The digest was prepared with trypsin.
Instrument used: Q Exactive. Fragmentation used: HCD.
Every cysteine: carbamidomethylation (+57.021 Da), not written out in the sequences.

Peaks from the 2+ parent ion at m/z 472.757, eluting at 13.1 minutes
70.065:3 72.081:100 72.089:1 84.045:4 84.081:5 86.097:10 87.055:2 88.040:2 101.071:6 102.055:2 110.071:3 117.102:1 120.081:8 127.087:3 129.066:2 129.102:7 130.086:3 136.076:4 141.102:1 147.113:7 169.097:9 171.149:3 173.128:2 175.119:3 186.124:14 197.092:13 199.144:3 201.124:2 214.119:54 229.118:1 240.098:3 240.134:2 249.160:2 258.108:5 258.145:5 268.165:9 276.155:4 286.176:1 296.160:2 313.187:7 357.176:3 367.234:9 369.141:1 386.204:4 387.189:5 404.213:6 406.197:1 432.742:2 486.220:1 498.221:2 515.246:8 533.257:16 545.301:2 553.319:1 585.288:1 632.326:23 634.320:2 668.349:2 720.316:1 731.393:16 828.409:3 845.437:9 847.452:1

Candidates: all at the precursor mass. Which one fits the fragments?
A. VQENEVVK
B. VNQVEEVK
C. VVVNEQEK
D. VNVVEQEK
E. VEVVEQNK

Answer: D, VNVVEQEK. The b and y ions that match come to 3 for A, 4 for B, 6 for C, 9 for D and 3 for E.

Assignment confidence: 99%
Marked peaks: 72.08: imm V | 214.12: b2 | 632.33: y5 | 731.39: y6 | 533.26: y4 | 186.12: a2 | 197.09: b2-17 | 845.44: y7 | 515.25: y4-18 | 129.10: y1-18 | 313.19: b3 | 147.11: y1 | 101.07: imm Q | 404.21: y3 | 387.19: y3-17 | 84.08: imm K-17 | 258.11: int(EQ) | 258.15: y2-18 | 276.16: y2 | 84.05: imm E-18 | 386.20: y3-18 | 240.10: int(EQ-18) | 828.41: y7-17 | 130.09: y1-17 | 171.15: int(VV-28) | 199.14: int(VV) | 357.18: int(VEQ) | 296.16: b3-17 | 102.06: imm E | 87.06: imm N | 201.12: int(VE-28) | 229.12: int(VE) | 486.22: int(VEQE)